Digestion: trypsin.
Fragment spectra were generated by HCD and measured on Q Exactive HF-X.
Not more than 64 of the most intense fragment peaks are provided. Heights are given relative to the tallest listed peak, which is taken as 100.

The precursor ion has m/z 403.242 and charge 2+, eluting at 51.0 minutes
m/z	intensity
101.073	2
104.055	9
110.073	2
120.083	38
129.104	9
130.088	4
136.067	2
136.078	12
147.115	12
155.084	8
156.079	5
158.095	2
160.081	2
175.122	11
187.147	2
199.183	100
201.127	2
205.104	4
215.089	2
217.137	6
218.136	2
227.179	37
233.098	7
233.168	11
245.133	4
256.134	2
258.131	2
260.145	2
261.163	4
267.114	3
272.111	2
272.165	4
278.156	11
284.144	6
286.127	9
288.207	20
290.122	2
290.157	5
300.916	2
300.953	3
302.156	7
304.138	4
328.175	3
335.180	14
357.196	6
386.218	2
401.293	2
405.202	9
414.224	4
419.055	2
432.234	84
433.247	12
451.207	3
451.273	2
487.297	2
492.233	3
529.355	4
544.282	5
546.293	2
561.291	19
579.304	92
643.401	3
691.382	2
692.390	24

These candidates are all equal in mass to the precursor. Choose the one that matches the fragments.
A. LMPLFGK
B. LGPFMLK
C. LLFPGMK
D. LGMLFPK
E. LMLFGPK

Best fit: C

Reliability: almost certain
Peak annotations:
a2 199.183
y5 579.304
y4 432.234
imm(F) 120.083
b2 227.179
y6 692.390
y3 335.180
y1 147.115
y2 278.156
int. LF-CO 233.168
int. PGM 286.127
imm(M) 104.055
y1-H2O 129.104
int. PG 155.084
int. FPG 302.156
int. FP-CO 217.137
y5²⁺ 290.157
y4-H2O 414.224
y1-NH3 130.088
int. LF 261.163
int. FP 245.133
y2-H2O 260.145